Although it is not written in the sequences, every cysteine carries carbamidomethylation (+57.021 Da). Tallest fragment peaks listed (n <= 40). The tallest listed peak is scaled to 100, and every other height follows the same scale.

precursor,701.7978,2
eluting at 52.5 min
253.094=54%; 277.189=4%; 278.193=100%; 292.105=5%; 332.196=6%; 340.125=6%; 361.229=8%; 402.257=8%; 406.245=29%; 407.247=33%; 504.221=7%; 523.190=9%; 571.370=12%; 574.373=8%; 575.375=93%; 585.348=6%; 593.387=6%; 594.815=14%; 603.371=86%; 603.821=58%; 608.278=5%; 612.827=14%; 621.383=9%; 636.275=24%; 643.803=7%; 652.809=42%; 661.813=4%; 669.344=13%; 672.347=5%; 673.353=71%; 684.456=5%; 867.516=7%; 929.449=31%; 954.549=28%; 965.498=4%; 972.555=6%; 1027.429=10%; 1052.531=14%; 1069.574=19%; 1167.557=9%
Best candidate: HDSGGS(+79.97)LPLT(+79.97)PR(+6.02) (confidence 98%)
Modified residues: phosphorylation on S6, phosphorylation on T10 and a heavy SILAC label on R12
Mass error: +1.7 ppm
Intensity explained: 35%
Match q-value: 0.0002
Protein: Protein HEXIM2 (HEXIM2, Q96MH2)
Observed mass: 1401.581 Da
Order not fixed by the main ion series: H1-D2, G4-L7, P8-T10, P11-R12
Ions assigned:
253.094=54% "b2"; 277.189=4% "?"; 278.193=100% "y2"; 292.105=5% "?"; 332.196=6% "?"; 340.125=6% "b3"; 361.229=8% "y3-H3PO4"; 402.257=8% "?"; 406.245=29% "?"; 407.247=33% "?"; 504.221=7% "?"; 523.190=9% "b6-H3PO4"; 571.370=12% "y5-H3PO4"; 574.373=8% "?"; 575.375=93% "?"; 585.348=6% "?"; 593.387=6% "?"; 594.815=14% "?"; 603.371=86% "?"; 603.821=58% "?"; 608.278=5% "?"; 612.827=14% "?"; 621.383=9% "?"; 636.275=24% "b7-H3PO4"; 643.803=7% "?"; 652.809=42% "precursor-H3PO4++"; 661.813=4% "?"; 669.344=13% "y5"; 672.347=5% "?"; 673.353=71% "?"; 684.456=5% "y6-H3PO4"; 867.516=7% "?"; 929.449=31% "?"; 954.549=28% "?"; 965.498=4% "y9-H3PO4"; 972.555=6% "?"; 1027.429=10% "b10-H3PO4"; 1052.531=14% "y10-H3PO4"; 1069.574=19% "?"; 1167.557=9% "y11-H3PO4"

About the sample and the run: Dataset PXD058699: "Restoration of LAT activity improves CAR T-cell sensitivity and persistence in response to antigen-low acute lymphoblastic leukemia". Taxon: Homo sapiens. Proteolytic enzyme: trypsin. Run on Q Exactive HF-X, fragmented with HCD.